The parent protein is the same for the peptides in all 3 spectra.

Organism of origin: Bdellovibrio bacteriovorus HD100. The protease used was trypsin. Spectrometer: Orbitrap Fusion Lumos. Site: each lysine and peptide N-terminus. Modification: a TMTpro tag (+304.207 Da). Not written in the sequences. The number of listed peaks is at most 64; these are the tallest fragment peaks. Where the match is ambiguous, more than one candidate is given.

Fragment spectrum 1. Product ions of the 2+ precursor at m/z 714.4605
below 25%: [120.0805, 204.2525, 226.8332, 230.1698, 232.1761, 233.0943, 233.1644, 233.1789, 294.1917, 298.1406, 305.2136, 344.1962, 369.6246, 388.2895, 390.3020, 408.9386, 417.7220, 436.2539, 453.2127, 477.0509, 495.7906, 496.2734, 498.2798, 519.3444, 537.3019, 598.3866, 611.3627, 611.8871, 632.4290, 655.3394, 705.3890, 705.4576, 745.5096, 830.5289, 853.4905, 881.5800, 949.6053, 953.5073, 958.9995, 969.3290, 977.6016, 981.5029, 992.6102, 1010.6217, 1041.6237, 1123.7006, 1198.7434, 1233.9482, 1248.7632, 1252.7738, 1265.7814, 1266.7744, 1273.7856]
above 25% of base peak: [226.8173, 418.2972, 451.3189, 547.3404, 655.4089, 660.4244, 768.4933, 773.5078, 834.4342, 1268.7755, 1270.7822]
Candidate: IELIGFK
P(correct): 0.99
Peak labels:
120.08 → immonium F
305.21 → whole tag
390.30 → a1
418.30 → b1
451.32 → y1
519.34 → a2
547.34 → b2
598.39 → y2
632.43 → a3
655.41 → y3
660.42 → b3
705.46 → p-H2O^2
745.51 → a4
768.49 → y4
773.51 → b4
830.53 → b5
881.58 → y5
949.61 → a6
977.60 → b6
992.61 → y6-H2O
1010.62 → y6

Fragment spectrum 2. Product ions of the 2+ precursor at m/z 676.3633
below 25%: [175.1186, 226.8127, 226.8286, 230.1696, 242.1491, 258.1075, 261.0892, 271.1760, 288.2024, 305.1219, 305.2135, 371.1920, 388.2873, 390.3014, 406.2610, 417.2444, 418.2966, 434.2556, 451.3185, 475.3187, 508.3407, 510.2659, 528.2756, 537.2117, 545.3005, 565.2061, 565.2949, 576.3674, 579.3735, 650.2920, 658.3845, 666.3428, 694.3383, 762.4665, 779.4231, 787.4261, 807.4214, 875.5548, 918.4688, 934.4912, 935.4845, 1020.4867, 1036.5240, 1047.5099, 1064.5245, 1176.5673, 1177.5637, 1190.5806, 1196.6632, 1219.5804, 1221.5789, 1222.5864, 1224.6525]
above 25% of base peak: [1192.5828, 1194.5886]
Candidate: EMEIQELR
P(correct): 0.99
Peak labels:
175.12 → y1
271.18 → y2-NH3
288.20 → y2
305.21 → whole tag
371.19 → internal EIQ
406.26 → a1
417.24 → y3
434.26 → b1
528.28 → y4-NH3
545.30 → y4
565.29 → b2
658.38 → y5
666.34 → a3
694.34 → b3
779.42 → a4
787.43 → y6
807.42 → b4
918.47 → y7
935.48 → b5
1036.52 → a6
1064.52 → b6
Probably co-isolated: LGTSVLTGGSR [z=2] - b2 475.32, b3 576.37, b5 762.47, b6 875.55, y10 934.49

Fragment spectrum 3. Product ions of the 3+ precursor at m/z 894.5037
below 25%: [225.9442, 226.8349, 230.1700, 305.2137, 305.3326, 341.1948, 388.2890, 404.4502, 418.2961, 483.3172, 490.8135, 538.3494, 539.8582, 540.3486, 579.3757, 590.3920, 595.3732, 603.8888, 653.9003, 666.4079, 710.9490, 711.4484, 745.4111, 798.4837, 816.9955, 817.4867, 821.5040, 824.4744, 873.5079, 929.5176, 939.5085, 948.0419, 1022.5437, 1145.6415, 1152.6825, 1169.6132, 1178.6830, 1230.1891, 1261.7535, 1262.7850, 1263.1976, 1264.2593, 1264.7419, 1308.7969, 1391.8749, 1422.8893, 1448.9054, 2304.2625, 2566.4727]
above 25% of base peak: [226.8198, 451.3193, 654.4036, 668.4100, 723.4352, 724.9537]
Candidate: LKDLQEIFM[Oxidation]DTGAGSK
P(correct): 0.99
Peak labels:
305.21 → whole tag
418.30 → b1
451.32 → y1
483.32 → b3^2
538.35 → y2
539.86 → b4^2
595.37 → y3
603.89 → b5^2
666.41 → y4
668.41 → b6^2
723.44 → y5
724.95 → b7^2
798.48 → b8^2
824.47 → y6
929.52 → b10^2
939.51 → y7
1022.54 → y8-CH4SO
1169.61 → y9-CH4SO
1448.91 → b7

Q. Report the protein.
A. Chromosome partition protein Smc (smc, Q6MNS9).

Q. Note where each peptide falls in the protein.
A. IELIGFK (6-12), LKDLQEIFMDTGAGSK (124-139), EMEIQELR (304-311).

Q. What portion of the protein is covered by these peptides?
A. 3%, that is 31 of 1195 residues.